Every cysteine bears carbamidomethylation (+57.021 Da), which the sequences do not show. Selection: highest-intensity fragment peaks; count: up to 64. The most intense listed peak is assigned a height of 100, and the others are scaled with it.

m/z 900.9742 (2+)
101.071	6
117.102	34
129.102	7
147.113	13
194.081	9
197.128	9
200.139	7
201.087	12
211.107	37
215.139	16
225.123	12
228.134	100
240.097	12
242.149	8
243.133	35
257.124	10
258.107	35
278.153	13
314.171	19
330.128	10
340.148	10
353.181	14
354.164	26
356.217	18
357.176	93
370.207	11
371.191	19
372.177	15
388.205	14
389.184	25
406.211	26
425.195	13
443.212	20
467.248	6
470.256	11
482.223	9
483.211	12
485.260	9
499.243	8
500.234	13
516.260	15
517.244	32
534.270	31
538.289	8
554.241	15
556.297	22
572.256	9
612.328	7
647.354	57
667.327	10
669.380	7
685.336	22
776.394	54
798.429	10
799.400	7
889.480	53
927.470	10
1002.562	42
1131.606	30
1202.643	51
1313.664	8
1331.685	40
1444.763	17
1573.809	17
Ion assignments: 228.134 [b2], 357.176 [b3], 647.354 [y5], 776.394 [y6], 889.480 [y7], 1202.643 [y10], 1002.562 [y8], 1331.685 [y11], 211.107 [b2-NH3], 243.133 [internal EL], 258.107 [internal QE], 517.244 [y4-NH3], 534.270 [y4], 1131.606 [y9], 354.164 [internal ELE-H2O], 406.211 [y3], 389.184 [y3-NH3], 443.212 [internal ELEA], 371.191 [internal QEL], 314.171 [internal LEA], 356.217 [internal ELL], 1444.763 [y12], 1573.809 [y13], 215.139 [internal EL-CO], 516.260 [y4-H2O], 372.177 [internal ELE], 353.181 [internal QEL-H2O], 500.234 [internal QELE], 147.113 [y1], 278.153 [y2], 240.097 [internal QE-H2O], 201.087 [internal EA], 225.123 [internal EL-H2O], 470.256 [b4], 370.207 [internal LQQ], 257.124 [internal QQ], 340.148 [b3-NH3], 330.128 [internal EAE], 485.260 [internal ELLE], 242.149 [internal LQ], 1313.664 [y11-H2O], 129.102 [y1-H2O], 200.139 [a2], 101.071 [Q immonium]
Candidates:
* VQELEAELLELQQMK - 99%
Modifications: none
Molecular formula: C78H133N19O27S
Precursor mass error: -0.0 ppm
Matched intensity: 82%
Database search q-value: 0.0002
Precursor neutral mass: 1799.934 Da
Stretches of unproven order: V1-Q2

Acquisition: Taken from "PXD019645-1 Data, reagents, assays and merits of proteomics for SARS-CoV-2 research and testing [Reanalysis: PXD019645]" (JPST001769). Enzyme used for proteolysis: trypsin. Measured on Orbitrap Fusion Lumos.